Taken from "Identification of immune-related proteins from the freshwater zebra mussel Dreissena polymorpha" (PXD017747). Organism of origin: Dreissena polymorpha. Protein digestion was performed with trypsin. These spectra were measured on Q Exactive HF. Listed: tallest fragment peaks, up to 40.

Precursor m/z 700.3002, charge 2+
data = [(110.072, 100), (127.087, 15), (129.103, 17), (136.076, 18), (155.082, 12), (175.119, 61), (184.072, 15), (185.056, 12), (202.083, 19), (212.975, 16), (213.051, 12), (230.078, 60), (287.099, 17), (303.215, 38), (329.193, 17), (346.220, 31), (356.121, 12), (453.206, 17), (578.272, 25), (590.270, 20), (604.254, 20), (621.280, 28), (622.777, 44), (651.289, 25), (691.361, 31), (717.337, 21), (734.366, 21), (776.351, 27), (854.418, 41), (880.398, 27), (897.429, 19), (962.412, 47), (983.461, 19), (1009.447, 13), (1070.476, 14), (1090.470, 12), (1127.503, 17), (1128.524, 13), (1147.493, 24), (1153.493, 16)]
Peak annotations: y1 +R (175.119); y2 +K(+43.01) (346.220); y4 +C(+57.02)D (621.280); y5 +I (734.366); y6 +Y (897.429); b2 +ND (230.078); b3 +G (287.099); y2-NH3 (329.193); y4-NH3 (604.254); y5-NH3 (717.337); y6-NH3 (880.398); y7-NH3 (1009.447); y9-NH3 (1153.493); b2-NH3 (213.051); b4-H2O (356.121); a2 (202.083); Imm-Y (136.076)
Candidate peptides:
#1 NDGSEYIC(+57.02)DK(+43.01)R - fair, 80%